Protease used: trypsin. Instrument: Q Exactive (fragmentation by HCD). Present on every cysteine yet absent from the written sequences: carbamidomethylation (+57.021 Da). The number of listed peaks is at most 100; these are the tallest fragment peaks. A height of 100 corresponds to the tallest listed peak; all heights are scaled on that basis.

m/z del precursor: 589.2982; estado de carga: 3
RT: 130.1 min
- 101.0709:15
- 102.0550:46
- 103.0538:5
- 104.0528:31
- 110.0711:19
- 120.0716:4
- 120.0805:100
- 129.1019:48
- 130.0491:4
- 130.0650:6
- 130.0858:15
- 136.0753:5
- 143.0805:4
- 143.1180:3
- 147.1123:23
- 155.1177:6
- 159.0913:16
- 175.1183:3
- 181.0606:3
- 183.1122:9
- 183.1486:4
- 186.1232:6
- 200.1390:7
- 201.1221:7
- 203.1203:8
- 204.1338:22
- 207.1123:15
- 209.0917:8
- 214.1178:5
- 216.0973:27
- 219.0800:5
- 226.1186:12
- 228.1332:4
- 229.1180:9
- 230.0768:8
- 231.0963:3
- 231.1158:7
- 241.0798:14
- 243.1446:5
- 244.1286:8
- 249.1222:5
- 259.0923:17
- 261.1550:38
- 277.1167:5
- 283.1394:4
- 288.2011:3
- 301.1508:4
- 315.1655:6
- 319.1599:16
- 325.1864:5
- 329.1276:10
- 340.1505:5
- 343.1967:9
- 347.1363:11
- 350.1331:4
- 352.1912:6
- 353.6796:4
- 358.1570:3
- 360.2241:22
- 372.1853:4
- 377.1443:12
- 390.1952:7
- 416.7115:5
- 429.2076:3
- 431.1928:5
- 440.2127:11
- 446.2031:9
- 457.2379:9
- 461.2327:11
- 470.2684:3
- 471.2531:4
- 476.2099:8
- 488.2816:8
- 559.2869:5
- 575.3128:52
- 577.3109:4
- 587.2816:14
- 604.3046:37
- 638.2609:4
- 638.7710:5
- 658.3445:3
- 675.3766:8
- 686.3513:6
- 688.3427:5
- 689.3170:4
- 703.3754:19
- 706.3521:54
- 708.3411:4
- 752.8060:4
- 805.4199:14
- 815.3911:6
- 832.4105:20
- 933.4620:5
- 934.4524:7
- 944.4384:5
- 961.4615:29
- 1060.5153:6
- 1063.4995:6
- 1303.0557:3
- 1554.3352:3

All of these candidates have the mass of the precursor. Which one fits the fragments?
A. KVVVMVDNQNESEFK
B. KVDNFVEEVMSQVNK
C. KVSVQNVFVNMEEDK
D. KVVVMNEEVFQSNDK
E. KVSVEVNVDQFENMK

B fits best. Tally of matched b and y ions: 1 for A, 19 for B, 2 for C, 1 for D and 1 for E.

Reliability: 0.99
Identified fragments: 101.0709 (imm(Q)) | 102.0550 (imm(E)) | 104.0528 (imm(M)) | 120.0805 (imm(F)) | 129.1019 (y1-H2O) | 130.0858 (y1-NH3) | 147.1123 (y1) | 186.1232 (int VN-CO) | 200.1390 (int QV-CO) | 201.1221 (int VE-CO) | 203.1203 (int VM-CO) | 214.1178 (int VN) | 216.0973 (int SQ) | 219.0800 (int MS) | 228.1332 (int QV) | 229.1180 (int VE) | 230.0768 (int DN) | 231.0963 (int EE-CO) | 231.1158 (int VM) | 241.0798 (int EE-H2O) | 243.1446 (y2-H2O) | 244.1286 (y2-NH3) | 259.0923 (int EE) | 261.1550 (y2) | 315.1655 (int SQV) | 325.1864 (b3-H2O) | 329.1276 (int MSQ-H2O) | 340.1505 (int VEE-H2O) | 343.1967 (b3) | 347.1363 (int MSQ) | 352.1912 (b6^2) | 353.6796 (y6^2) | 358.1570 (int VEE) | 360.2241 (y3) | 377.1443 (int DNF) | 416.7115 (b7^2) | 429.2076 (int SQVN) | 440.2127 (b4-NH3) | 446.2031 (int VMSQ) | 457.2379 (b4) | 470.2684 (y4-H2O) | 471.2531 (y4-NH3) | 476.2099 (int VDNF) | 488.2816 (y4) | 575.3128 (y5) | 587.2816 (b5-NH3) | 604.3046 (b5) | 675.3766 (a6) | 686.3513 (b6-NH3) | 688.3427 (y6-H2O) | 703.3754 (b6) | 706.3521 (y6) | 805.4199 (y7) | 815.3911 (b7-NH3) | 832.4105 (b7) | 933.4620 (a8) | 934.4524 (y8) | 944.4384 (b8-NH3) | 961.4615 (b8) | 1060.5153 (b9) | 1063.4995 (y9)